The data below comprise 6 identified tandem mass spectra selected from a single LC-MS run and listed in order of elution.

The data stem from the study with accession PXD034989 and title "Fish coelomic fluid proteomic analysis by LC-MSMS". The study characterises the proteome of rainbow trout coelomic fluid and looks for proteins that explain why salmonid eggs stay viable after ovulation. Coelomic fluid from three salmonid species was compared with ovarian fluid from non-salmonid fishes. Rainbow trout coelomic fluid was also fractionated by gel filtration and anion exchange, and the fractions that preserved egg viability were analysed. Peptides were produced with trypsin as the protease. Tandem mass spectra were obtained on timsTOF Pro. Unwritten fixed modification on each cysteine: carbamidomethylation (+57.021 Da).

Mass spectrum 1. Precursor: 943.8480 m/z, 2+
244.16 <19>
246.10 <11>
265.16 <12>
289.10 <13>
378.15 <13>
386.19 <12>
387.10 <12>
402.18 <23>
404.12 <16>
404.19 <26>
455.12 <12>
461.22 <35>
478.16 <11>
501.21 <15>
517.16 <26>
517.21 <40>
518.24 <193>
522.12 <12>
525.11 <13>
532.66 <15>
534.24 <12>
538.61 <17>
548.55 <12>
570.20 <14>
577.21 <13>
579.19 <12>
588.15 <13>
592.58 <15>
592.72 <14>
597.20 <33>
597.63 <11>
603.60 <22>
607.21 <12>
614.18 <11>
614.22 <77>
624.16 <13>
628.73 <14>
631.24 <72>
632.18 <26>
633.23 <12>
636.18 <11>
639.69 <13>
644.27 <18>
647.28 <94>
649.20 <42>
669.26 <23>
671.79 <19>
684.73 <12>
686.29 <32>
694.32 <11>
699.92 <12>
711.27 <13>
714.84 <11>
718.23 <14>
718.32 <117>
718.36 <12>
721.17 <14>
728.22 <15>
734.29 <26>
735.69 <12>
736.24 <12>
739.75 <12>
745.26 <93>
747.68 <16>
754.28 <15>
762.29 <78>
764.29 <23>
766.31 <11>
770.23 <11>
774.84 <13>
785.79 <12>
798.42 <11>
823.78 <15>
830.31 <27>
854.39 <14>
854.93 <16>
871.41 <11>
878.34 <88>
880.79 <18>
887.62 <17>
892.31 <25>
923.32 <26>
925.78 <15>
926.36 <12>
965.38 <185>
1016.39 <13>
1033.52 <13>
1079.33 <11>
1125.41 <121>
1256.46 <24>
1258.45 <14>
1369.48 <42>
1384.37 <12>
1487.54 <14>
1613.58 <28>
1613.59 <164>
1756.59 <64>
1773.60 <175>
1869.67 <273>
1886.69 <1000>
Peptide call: ICQDNMCSCAEGGCPK (very strong)
Chemical formula: C70H115N23O28S5; Precursor mass error: -3.8 ppm; Measured neutral mass: 1885.681 Da
Labelled peaks: p at 1886.69; y_5 at 518.24; y_9 at 965.38; y_15 at 1773.60; y_10 at 1125.41; y_7 at 718.32; y_6 at 647.28; b_6-NH3 at 745.26; y_8 at 878.34; b_6 at 762.29; b_5-NH3 at 614.22; b_5 at 631.24; y_15-NH3 at 1756.59; b_11 at 1369.48; b_4 at 517.21; y_4 at 461.22; y_14 at 1613.58; y_3 at 404.19; a_6 at 734.29; y_11 at 1256.46; b_3 at 402.18; y_2 at 244.16; y_5-NH3 at 501.21; y_11(2+) at 628.73; y_3-H2O at 386.19

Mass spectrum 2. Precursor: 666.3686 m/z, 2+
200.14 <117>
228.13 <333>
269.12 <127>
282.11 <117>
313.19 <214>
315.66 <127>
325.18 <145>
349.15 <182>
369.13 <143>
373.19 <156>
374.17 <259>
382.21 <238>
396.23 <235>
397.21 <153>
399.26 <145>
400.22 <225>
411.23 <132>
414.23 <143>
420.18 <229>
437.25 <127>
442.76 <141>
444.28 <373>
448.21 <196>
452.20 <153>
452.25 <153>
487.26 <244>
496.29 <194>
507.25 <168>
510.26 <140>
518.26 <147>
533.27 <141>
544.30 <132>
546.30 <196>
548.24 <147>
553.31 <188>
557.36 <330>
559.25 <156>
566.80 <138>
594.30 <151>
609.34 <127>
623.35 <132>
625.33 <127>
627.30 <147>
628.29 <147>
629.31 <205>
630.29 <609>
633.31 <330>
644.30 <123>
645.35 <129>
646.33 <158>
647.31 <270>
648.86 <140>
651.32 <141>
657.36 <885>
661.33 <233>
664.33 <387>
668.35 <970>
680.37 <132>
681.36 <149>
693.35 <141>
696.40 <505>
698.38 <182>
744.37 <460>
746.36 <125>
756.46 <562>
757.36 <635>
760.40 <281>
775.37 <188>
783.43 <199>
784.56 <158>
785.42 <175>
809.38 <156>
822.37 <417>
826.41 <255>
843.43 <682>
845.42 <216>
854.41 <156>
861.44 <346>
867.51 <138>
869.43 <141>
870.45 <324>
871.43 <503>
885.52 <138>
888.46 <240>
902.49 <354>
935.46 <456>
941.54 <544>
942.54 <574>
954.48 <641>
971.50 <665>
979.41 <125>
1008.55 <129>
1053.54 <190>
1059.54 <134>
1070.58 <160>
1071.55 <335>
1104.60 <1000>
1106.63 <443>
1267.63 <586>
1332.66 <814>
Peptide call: QVYGQAQLTVKP (very strong)
Chemical formula: C60H98N16O18; Precursor mass error: -1.4 ppm; Measured neutral mass: 1330.723 Da
Labelled peaks: y_10 at 1104.60; p-H2O(2+) at 657.36; b_9-H2O at 971.50; b_7-H2O at 757.36; b_6-NH3 at 630.29; y_9 13C at 942.54; y_7 at 756.46; y_9 at 941.54; b_8-NH3 at 871.43; y_4 at 444.28; b_10-NH3 at 1071.55; b_2 at 228.13; y_5 at 557.36; b_8-H2O at 870.45; b_6 at 647.31; b_3-NH3 at 374.17; b_8 at 888.46; int(YGQA) at 420.18; int(AQL) at 313.19; b_6-H2O at 629.31; b_4 at 448.21; b_7 at 775.37; int(YGQ) at 349.15; b_10-H2O at 1070.58; b_3-H2O at 373.19; b_5-NH3 at 559.25; int(AQLT) at 414.23; y_8(2+) at 442.76; y_10-NH3(2+) at 544.30

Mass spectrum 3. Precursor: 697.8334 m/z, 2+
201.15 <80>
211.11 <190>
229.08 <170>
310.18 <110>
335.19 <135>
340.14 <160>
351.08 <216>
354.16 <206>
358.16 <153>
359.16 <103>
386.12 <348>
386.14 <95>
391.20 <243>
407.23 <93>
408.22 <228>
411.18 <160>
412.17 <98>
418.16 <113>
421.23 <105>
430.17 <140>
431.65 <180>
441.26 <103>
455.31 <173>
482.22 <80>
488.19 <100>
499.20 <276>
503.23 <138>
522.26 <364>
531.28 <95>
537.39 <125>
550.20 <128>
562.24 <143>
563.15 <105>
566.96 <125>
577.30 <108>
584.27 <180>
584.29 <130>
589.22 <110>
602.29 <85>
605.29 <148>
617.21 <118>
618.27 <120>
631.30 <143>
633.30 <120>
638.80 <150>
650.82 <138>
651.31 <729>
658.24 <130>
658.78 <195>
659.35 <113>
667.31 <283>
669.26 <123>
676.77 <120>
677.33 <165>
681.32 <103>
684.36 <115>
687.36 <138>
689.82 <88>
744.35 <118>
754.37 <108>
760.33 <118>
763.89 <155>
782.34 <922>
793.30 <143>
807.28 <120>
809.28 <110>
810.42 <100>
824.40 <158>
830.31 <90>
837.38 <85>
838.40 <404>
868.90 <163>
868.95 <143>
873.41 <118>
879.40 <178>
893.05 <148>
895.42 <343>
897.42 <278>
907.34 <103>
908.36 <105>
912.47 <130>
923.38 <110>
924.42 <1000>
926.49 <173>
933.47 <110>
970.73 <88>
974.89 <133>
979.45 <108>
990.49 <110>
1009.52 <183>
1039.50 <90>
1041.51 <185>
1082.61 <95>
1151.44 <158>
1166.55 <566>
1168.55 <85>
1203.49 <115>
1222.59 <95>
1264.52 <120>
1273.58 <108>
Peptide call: EVELSWENFNK (very strong)
Chemical formula: C63H91N15O21; Precursor mass error: +0.6 ppm; Measured neutral mass: 1393.652 Da
Labelled peaks: y_7 at 924.42; y_5 at 651.31; y_9 at 1166.55; y_4 at 522.26; y_3-NH3 at 391.20; y_3 at 408.22; b_2-H2O at 211.11; b_3-H2O at 340.14; b_3 at 358.16; y_10(2+) at 633.30; b_6 at 744.35; b_7 at 873.41; y_6 at 837.38

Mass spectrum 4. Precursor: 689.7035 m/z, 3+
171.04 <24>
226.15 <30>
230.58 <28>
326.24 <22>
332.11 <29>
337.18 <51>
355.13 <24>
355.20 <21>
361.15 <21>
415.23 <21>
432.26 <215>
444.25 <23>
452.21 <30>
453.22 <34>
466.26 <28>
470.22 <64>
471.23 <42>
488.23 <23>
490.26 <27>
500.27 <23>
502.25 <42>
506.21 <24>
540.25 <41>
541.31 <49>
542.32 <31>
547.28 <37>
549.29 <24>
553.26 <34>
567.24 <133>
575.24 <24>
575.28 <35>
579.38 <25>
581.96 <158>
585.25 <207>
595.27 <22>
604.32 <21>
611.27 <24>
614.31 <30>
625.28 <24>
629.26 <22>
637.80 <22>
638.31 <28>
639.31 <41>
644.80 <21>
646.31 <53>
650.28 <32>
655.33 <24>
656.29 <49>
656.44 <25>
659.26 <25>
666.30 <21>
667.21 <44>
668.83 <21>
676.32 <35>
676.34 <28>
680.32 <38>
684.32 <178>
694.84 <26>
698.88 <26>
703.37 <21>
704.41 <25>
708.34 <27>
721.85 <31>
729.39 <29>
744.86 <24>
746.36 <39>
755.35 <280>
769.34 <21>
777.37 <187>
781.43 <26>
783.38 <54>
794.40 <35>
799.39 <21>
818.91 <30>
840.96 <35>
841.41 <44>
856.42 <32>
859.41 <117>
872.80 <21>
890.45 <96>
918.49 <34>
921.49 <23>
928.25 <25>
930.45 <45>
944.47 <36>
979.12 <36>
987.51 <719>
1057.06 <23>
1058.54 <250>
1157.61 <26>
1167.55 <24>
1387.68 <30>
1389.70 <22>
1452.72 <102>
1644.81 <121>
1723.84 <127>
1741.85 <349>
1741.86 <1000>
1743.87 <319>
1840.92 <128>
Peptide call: ILVPGVTDDVAPLTEDERK (very strong)
Chemical formula: C90H151N23O32; Precursor mass error: -0.4 ppm; Measured neutral mass: 2066.089 Da
Labelled peaks: y_16 at 1741.86; y_8 at 987.51; y_9 at 1058.54; y_3 at 432.26; int(PGVTDD) at 585.25; y_6 at 777.37; y_17 at 1840.92; y_16-H2O at 1723.84; y_15 at 1644.81; y_7 at 890.45; int(PGVTD) at 470.22; y_4 at 547.28; y_14(2+) at 794.40; y_5 at 676.32; y_17(3+) at 614.31; y_12 at 1387.68; int(TDD) at 332.11; y_10 at 1157.61; b_6 at 579.38; y_13(2+) at 744.86; b_3 at 326.24; y_3-NH3 at 415.23

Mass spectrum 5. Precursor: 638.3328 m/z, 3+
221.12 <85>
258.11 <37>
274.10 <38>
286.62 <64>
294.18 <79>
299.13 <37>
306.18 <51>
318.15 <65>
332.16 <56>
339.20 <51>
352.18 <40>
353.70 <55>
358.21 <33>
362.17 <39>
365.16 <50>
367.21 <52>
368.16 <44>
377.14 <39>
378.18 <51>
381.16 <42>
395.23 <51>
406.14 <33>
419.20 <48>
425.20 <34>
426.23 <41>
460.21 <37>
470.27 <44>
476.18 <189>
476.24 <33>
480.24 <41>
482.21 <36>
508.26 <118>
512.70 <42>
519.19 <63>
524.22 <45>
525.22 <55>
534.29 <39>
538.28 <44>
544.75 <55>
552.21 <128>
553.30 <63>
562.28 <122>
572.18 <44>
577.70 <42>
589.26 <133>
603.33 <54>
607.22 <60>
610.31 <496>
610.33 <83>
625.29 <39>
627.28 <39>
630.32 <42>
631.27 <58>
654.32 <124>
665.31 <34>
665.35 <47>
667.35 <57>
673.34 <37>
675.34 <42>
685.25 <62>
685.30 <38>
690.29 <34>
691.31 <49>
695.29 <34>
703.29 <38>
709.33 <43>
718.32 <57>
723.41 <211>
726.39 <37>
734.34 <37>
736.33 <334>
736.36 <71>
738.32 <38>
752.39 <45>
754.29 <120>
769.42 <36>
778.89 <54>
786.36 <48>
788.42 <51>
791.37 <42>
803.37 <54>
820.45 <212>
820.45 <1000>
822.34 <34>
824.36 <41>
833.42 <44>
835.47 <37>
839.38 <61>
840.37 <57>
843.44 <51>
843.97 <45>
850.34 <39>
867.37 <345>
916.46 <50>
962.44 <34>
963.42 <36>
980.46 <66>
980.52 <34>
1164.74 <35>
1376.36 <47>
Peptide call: LAM(+15.99)QEFMILPIGASTFK (very strong)
Chemical formula: C88H141N19O24S2; Precursor mass error: -3.8 ppm; Measured neutral mass: 1911.977 Da
Labelled peaks: y_8 at 820.45; y_6 at 610.31; b_7 at 867.37; b_6 at 736.33; y_7 at 723.41; int(AM(+15.99)QE) at 476.18; b_5 at 589.26; int(M(+15.99)QEF) at 552.21; y_2 at 294.18; b_8 at 980.46; y_5 at 553.30; a_7 at 839.38; b_6-H2O at 718.32; b_3 at 332.16; y_3 at 395.23; b_8-CH4SO at 916.46; b_7-NH3 at 850.34; b_8-NH3 at 963.42; b_8-H2O at 962.44

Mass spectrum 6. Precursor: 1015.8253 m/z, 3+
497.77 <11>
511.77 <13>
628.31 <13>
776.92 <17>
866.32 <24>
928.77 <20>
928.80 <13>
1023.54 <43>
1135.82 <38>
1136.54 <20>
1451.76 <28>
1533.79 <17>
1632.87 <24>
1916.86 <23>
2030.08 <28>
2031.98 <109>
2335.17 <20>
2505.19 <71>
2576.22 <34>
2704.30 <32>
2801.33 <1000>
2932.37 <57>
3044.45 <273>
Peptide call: IMPQASFLQLHIVSETVADVFHDCCK (strong)
Chemical formula: C134H209N35O40S3; Precursor mass error: -0.6 ppm; Measured neutral mass: 3044.454 Da
Labelled peaks: y_24 at 2801.33; y_21 at 2505.19; y_25 at 2932.37; y_22 at 2576.22; y_23 at 2704.30; y_6 at 866.32; y_16 at 1916.86; b_6 at 628.31